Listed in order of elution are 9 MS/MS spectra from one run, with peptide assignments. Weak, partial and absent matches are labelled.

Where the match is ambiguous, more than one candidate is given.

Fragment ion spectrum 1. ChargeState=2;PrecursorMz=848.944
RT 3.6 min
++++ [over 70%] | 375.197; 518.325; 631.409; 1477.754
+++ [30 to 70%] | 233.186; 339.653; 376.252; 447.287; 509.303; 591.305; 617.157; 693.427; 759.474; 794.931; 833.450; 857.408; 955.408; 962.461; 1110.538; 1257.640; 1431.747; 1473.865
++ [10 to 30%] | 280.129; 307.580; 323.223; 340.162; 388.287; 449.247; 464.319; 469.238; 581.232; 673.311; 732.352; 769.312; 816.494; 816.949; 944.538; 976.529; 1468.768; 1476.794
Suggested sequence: (+304.21)-AAAIQTM(+15.99)SLDAER [moderate]
Precursor neutral mass: 1695.873 Da
Annotated peaks: 375.20: y3, 376.25: b1, 447.29: b2, 518.33: b3, 631.41: b4, 673.31: y6-NH3, 759.47: b5, 816.95: precursor-CH4SO^2+, 1257.64: y12-CH4SO

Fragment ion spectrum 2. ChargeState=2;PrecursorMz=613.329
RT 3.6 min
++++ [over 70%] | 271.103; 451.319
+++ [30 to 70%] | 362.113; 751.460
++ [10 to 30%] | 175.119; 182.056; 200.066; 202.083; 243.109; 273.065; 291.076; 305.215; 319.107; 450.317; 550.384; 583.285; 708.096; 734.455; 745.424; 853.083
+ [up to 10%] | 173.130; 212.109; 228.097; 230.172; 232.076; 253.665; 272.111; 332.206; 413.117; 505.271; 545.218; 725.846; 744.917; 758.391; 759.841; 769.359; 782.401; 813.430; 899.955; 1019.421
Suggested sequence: none found
Precursor neutral mass: 1224.643 Da

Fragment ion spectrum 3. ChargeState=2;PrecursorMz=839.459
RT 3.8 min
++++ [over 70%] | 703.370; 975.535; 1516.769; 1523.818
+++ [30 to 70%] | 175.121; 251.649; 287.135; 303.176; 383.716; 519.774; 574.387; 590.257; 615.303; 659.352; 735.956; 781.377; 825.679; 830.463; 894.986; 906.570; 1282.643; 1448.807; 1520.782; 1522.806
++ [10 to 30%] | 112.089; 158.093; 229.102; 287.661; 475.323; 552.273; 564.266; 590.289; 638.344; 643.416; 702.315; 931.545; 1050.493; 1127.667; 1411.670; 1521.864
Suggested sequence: (+304.21)-GIVSAQDASLQER [high]
Precursor neutral mass: 1676.903 Da | Order not fixed by the main ion series: G1-I2, S4-D7, A8-E12
Annotated peaks: 158.09: y1-NH3, 175.12: y1, 287.14: y2-NH3, 475.32: b2, 574.39: b3, 615.30: y5-NH3, 643.42: b4-H2O, 703.37: y6, 830.46: precursor-H2O^2+, 975.54: b7

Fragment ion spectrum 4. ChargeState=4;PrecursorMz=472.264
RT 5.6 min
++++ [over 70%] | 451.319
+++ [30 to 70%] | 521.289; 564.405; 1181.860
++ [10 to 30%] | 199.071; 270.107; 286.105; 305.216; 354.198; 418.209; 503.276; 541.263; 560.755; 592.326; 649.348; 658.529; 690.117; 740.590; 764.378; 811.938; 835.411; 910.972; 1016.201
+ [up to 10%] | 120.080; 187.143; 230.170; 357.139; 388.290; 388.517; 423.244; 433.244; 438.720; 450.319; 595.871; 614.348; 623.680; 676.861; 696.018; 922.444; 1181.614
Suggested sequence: (+304.21)-DTAGDASESALLK(+304.21) [very high]
Precursor neutral mass: 1885.027 Da | Order not fixed by the main ion series: D1-T2, E8-L11
Annotated peaks: 305.22: tag ion, 451.32: y1, 503.28: b2-H2O, 521.29: b2, 564.41: y2, 592.33: b3, 649.35: b4, 764.38: b5, 835.41: b6, 922.44: b7

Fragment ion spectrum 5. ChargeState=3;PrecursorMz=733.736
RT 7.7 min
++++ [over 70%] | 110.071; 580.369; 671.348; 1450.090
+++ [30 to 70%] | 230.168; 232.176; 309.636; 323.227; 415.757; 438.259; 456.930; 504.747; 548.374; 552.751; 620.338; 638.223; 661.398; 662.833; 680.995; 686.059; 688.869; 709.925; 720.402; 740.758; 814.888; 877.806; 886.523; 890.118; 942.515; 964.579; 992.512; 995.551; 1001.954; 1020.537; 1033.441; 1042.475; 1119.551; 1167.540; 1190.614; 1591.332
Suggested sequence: (+304.21)-AEELENELHHLEK(+304.21) [high]
Precursor neutral mass: 2198.186 Da | Order not fixed by the main ion series: A1-E7, L8-H9, H10-L11, E12-K13
Annotated peaks: 110.07: imm. H, 415.76: y4^2+, 580.37: y2, 1119.55: b7

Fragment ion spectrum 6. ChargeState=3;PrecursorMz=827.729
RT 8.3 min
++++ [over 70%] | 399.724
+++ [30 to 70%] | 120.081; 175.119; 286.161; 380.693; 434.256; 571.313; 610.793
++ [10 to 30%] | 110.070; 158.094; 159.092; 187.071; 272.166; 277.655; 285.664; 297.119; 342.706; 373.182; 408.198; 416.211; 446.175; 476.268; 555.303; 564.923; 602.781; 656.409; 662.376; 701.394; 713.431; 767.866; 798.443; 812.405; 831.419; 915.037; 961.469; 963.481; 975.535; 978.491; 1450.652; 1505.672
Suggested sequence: not identified
Precursor neutral mass: 2480.165 Da

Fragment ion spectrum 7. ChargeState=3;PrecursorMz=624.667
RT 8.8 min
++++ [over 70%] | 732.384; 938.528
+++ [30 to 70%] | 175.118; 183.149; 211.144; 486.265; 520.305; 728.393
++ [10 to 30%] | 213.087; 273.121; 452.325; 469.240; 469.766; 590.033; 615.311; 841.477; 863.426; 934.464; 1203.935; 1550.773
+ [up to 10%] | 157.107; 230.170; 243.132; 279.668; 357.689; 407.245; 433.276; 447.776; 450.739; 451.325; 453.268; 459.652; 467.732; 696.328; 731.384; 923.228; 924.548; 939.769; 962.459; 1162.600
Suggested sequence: (+304.21)-GASPDMAPILEPVDR [very high]
Precursor neutral mass: 1870.979 Da | Order not fixed by the main ion series: G1-A2, P4-D5, P12-D14
Annotated peaks: 157.11: y1-H2O, 175.12: y1, 183.15: int(PI-CO), 211.14: int(PI), 213.09: int(PD), 243.13: int(LE), 273.12: y2-NH3, 433.28: b2, 453.27: int(PILE), 469.24: y4-NH3, 469.77: y8^2+, 486.27: y4, 520.31: b3, 615.31: y5, 728.39: y6, 732.38: b5, 841.48: y7, 863.43: b6, 934.46: b7, 938.53: y8

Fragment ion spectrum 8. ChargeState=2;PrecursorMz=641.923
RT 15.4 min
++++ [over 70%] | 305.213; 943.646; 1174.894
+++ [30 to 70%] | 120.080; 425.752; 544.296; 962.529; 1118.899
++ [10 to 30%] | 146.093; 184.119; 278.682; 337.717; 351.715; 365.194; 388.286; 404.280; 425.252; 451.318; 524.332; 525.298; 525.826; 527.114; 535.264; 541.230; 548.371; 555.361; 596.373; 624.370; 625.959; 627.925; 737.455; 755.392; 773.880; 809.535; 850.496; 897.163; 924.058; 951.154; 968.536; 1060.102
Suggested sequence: (+304.21)-LIRPRAPR [low]
Precursor neutral mass: 1281.831 Da
Annotated peaks: 305.21: tag ion, 596.37: y5

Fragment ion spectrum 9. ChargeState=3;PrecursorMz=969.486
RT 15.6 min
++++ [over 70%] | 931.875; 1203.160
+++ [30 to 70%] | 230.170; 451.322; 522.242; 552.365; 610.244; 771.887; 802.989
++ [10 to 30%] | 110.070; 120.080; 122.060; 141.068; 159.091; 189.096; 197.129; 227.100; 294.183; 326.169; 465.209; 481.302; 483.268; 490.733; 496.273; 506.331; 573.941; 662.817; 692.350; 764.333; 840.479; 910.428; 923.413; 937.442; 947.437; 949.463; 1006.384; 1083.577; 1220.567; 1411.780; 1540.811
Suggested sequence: (+304.21)-EEEGESPLDSLAETFWETTK(+304.21) [low]
Precursor neutral mass: 2905.436 Da
Annotated peaks: 120.08: imm. F, 159.09: imm. W, 451.32: y1, 552.37: y2, 692.35: b3, 947.44: b6-H2O

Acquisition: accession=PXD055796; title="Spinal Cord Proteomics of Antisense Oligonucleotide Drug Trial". The origin of the sample is Homo sapiens. The sample: run type: fraction series; material: spinal cord tissue; extract: high-pH reversed-phase peptide fraction; fraction: 58. The proteins underwent trypsin digestion. MS instrument: Orbitrap Astral | fragmentation: HCD.